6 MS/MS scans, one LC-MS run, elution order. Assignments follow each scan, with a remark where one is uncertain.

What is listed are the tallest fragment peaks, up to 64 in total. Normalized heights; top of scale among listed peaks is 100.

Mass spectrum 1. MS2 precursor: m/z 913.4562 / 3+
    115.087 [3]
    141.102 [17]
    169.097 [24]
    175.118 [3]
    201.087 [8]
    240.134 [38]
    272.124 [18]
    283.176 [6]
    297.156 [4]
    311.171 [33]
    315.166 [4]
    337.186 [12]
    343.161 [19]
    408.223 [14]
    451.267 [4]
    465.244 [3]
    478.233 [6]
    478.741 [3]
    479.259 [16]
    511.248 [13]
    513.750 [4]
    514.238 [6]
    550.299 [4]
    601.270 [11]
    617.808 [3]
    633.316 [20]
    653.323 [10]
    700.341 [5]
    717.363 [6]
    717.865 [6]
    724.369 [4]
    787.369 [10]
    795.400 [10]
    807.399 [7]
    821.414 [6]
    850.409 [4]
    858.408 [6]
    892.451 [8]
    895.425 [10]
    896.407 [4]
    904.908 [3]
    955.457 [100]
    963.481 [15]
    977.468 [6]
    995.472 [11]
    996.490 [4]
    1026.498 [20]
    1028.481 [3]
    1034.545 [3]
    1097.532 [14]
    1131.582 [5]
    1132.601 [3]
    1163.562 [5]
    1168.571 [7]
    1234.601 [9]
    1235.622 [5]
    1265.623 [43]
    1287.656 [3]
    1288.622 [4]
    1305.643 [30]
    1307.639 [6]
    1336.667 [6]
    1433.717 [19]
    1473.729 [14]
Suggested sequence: AEAAPAPAQSTPAAAPAPAAAPASVSAD[Dehydrated]GNR
Certainty: 80%
Also possible: none of these (confidence 20%)
Measured neutral mass: 2737.347 Da
Fragment matches: 175.118 [y1 +R]; 514.238 [y5]; 601.270 [y6 +S]; 700.341 [y7 +V]; 787.369 [y8 +S]; 858.408 [y9 +A]; 955.457 [y10 +P]; 478.233 [y10 2+]; 1026.498 [y11 +A]; 513.750 [y11 2+]; 1097.532 [y12 +A]; 1168.571 [y13 +A]; 1265.623 [y14 +P]; 633.316 [y14 2+]; 1336.667 [y15 +A]; 1433.717 [y16 +P]; 717.363 [y16 2+]; 201.087 [b2 +AE]; 272.124 [b3 +A]; 343.161 [b4 +A]; 511.248 [b6 +PA]; 807.399 [b9 +PAQ]; 995.472 [b11 +ST]; 1163.562 [b13 +PA]; 1234.601 [b14 +A]; 1305.643 [b15 +A]; 1473.729 [b17 +PA]; 977.468 [b11-H2O]; 1288.622 [b15-NH3]; 315.166 [a4]; 141.102 [int AP-CO]; 169.097 [int AP]; 240.134 [int AAP]; 297.156 [int PAQ]; 311.171 [int AAPA]; 337.186 [int APAP]; 408.223 [int PAAAP]; 465.244 [int PAPAQ]; 479.259 [int PAAAPA]; 717.865 [y16 2+ isotope]

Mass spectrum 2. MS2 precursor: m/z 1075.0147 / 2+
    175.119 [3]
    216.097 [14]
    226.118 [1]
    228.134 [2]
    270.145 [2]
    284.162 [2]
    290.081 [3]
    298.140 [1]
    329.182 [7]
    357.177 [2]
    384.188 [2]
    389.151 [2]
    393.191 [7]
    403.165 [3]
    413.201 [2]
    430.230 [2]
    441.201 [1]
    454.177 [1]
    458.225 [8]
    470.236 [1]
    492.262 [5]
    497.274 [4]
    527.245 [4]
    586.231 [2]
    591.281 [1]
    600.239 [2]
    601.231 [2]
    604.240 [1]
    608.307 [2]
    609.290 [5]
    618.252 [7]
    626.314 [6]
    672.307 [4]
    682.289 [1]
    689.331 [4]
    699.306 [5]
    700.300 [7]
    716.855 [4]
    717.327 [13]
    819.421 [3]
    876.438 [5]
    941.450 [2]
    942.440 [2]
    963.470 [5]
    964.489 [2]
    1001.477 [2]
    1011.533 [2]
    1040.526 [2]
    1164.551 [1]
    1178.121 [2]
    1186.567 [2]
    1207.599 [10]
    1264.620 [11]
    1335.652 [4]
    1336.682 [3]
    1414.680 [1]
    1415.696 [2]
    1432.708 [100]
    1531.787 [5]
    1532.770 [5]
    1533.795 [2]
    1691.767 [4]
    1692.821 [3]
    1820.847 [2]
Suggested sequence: TNIEC[Carbamidomethyl]VPAGPFSGPMVVSMR
Certainty: 99%
Mass error: -0.8 ppm
Bond coverage: 14 of 19
Measured neutral mass: 2148.015 Da
Fragment matches: 175.119 [y1 +R]; 393.191 [y3 +SM]; 492.262 [y4 +V]; 819.421 [y7 +PMV]; 876.438 [y8 +G]; 963.470 [y9 +S]; 1207.599 [y11 +PF]; 1264.620 [y12 +G]; 1335.652 [y13 +A]; 1432.708 [y14 +P]; 716.855 [y14 2+]; 1531.787 [y15 +V]; 1820.847 [y17 +EC[Carbamidomethyl]]; 216.097 [b2 +TN]; 329.182 [b3 +I]; 458.225 [b4 +E]; 618.252 [b5 +C[Carbamidomethyl]]; 717.327 [b6 +V]; 942.440 [b9 +PAG]; 1186.567 [b11 +PF]; 1414.680 [y14-H2O]; 1415.696 [y14-NH3]; 441.201 [b4-NH3]; 600.239 [b5-H2O]; 601.231 [b5-NH3]; 699.306 [b6-H2O]; 700.300 [b6-NH3]; 430.230 [a4]; 689.331 [a6]; 226.118 [int PAG]; 228.134 [int NI]; 290.081 [int EC[Carbamidomethyl]]; 357.177 [int NIE]; 389.151 [int EC[Carbamidomethyl]V]; 403.165 [int IEC[Carbamidomethyl]]

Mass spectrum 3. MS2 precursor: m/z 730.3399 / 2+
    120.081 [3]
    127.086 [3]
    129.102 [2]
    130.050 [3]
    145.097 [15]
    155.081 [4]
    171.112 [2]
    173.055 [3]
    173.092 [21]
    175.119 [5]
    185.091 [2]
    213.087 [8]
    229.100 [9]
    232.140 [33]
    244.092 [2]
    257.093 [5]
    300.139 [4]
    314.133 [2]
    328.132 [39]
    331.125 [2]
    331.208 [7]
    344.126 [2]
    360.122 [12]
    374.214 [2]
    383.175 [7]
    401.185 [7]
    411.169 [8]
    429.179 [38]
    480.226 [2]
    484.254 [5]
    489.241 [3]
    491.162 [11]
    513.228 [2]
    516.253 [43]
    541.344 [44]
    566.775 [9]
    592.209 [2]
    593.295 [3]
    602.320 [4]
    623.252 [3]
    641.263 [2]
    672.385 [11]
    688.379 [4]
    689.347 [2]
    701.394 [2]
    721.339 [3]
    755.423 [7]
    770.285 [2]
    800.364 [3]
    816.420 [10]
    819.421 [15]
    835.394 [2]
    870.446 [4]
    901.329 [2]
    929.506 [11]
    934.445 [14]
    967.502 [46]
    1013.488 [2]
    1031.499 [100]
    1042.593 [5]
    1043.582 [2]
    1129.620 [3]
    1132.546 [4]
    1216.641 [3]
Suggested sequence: C[Pyro-carbamidomethyl]IATPDM[Oxidation]MPLVGR
Certainty: 65%
Also possible: C[Pyro-carbamidomethyl]IATPDMM[Oxidation]PLVGR (confidence 5%); none of these (confidence 30%)
The site of the modification is ambiguous.
Measured neutral mass: 1458.665 Da
Fragment matches for the leading candidate: 175.119 [y1 +R]; 232.140 [y2 +G]; 331.208 [y3 +V]; 541.344 [y5 +PL]; 672.385 [y6 +M]; 819.421 [y7 +M[Oxidation]]; 934.445 [y8 +D]; 1031.499 [y9 +P]; 516.253 [y9 2+]; 1132.546 [y10 +T]; 566.775 [y10 2+]; 257.093 [b2 +C[Pyro-carbamidomethyl]I]; 328.132 [b3 +A]; 429.179 [b4 +T]; 641.263 [b6 +PD]; 755.423 [y7-CH4SO]; 870.446 [y8-CH4SO]; 967.502 [y9-CH4SO]; 1013.488 [y9-H2O]; 484.254 [y9-CH4SO 2+]; 593.295 [y11-H2O 2+]; 411.169 [b4-H2O]; 623.252 [b6-H2O]; 770.285 [b7-H2O]; 901.329 [b8-H2O]; 229.100 [a2]; 300.139 [a3]; 401.185 [a4]; 721.339 [prec-H2O 2+]; 145.097 [int AT-CO]; 155.081 [int AT-H2O]; 173.092 [int AT]; 185.091 [int PD-CO]; 213.087 [int PD]; 314.133 [int TPD]; 360.122 [int PDM[Oxidation]]; 491.162 [int PDM[Oxidation]M]

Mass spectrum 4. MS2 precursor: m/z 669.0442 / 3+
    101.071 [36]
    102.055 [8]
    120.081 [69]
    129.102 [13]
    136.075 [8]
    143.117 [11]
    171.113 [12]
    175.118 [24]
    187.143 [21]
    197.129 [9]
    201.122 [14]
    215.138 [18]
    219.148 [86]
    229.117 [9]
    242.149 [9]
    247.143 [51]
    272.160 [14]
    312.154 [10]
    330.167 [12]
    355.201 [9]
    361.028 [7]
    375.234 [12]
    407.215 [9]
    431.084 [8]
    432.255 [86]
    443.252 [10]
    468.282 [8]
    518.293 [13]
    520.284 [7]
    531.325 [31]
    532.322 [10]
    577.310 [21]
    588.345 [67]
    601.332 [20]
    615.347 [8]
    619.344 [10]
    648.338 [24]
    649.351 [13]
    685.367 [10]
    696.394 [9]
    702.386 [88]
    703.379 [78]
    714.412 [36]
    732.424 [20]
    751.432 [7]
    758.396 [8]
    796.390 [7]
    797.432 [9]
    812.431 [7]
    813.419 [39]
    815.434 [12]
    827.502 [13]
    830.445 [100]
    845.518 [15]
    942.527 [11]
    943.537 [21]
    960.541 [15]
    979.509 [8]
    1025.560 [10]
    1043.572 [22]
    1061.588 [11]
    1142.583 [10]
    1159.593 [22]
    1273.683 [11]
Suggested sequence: VFTGLTLLDTIQNGVGSIR as its M+1 isotope
Certainty: 99%
Bond coverage: 14 of 18
Measured neutral mass: 2004.111 Da (M+1 peak)
Fragment matches: 175.118 [y1 +R]; 375.234 [y3 +SI]; 432.255 [y4 +G]; 531.325 [y5 +V]; 588.345 [y6 +G]; 702.386 [y7 +N]; 830.445 [y8 +Q]; 943.537 [y9 +I]; 1159.593 [y11 +DT]; 247.143 [b2 +VF]; 518.293 [b5 +TGL]; 619.344 [b6 +T]; 732.424 [b7 +L]; 845.518 [b8 +L]; 960.541 [b9 +D]; 1061.588 [b10 +T]; 685.367 [y7-NH3]; 812.431 [y8-H2O]; 813.419 [y8-NH3]; 407.215 [y8-NH3 2+]; 1142.583 [y11-NH3]; 601.332 [b6-H2O]; 714.412 [b7-H2O]; 827.502 [b8-H2O]; 942.527 [b9-H2O]; 1043.572 [b10-H2O]; 219.148 [a2]; 143.117 [int GL-CO]; 171.113 [int GL]; 187.143 [int LT-CO]; 197.129 [int LT-H2O]; 201.122 [int SI]; 215.138 [int LT]; 229.117 [int LD]; 242.149 [int IQ]; 272.160 [int TGL]; 312.154 [int LDT-H2O]; 330.167 [int LDT]; 443.252 [int TLLD]; 101.071 [imm. Q]; 120.081 [imm. F]

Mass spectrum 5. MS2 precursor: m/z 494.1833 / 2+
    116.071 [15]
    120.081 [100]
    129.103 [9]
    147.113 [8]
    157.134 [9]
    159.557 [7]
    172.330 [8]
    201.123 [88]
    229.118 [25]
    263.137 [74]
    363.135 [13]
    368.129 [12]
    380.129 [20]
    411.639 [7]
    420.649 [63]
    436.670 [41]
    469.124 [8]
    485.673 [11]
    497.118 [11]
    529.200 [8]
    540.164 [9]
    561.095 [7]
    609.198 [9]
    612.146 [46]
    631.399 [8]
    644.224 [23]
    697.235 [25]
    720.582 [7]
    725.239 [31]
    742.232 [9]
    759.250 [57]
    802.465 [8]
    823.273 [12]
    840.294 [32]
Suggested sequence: DLDDDIPF plus a calcium ion in place of two protons (+37.947 Da), site not determined
Certainty: 90%
Measured neutral mass: 986.352 Da
Fragment matches: 263.137 [y2 +PF]; 644.224 [y5 +D[Cation:Ca]DI]; 759.250 [y6 +D]; 229.118 [b2 +DL]; 497.118 [b4 +DD[Cation:Ca]]; 612.146 [b5 +D]; 201.123 [a2]; 469.124 [a4]; 485.673 [prec-NH3 2+]; 120.081 [imm. F]

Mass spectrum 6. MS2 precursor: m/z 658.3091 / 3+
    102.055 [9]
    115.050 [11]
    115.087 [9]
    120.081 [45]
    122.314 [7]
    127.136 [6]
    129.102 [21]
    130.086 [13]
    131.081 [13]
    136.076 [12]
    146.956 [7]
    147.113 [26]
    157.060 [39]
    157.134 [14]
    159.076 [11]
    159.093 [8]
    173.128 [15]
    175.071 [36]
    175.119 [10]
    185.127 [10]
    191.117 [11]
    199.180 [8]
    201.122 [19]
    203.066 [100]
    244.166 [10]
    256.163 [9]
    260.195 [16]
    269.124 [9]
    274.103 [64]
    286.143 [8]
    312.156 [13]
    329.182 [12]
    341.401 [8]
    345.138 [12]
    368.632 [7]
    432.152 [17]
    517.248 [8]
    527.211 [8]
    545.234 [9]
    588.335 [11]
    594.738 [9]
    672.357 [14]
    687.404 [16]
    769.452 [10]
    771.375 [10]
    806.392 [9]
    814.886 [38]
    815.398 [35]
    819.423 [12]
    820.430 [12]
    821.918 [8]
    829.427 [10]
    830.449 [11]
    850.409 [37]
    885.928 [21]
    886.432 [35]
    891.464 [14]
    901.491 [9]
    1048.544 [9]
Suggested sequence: SDAASAVDAVFDVVQAELK with a calcium ion in place of two protons (+37.947 Da); the site is not settled
Certainty: 90%
Measured neutral mass: 1971.905 Da
Fragment matches: 147.113 [y1 +K]; 260.195 [y2 +L]; 588.335 [y5 +QAE]; 687.404 [y6 +V]; 901.491 [y8 +DV]; 1048.544 [y9 +F]; 771.375 [y14 2+]; 814.886 [y15 2+ +S]; 850.409 [y16 2+ +A]; 885.928 [y17 2+ +A]; 203.066 [b2 +SD]; 274.103 [b3 +A]; 345.138 [b4 +A]; 129.102 [y1-H2O]; 130.086 [y1-NH3]; 769.452 [y7-NH3]; 806.392 [y15-NH3 2+]; 175.071 [a2]; 131.081 [int AS-CO]; 159.076 [int AS]; 329.182 [int ASAV]; 102.055 [imm. E]; 120.081 [imm. F]; 886.432 [y17 2+ isotope]

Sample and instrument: Cleavage enzyme: trypsin. Run on Orbitrap Exploris 480, fragmented with HCD.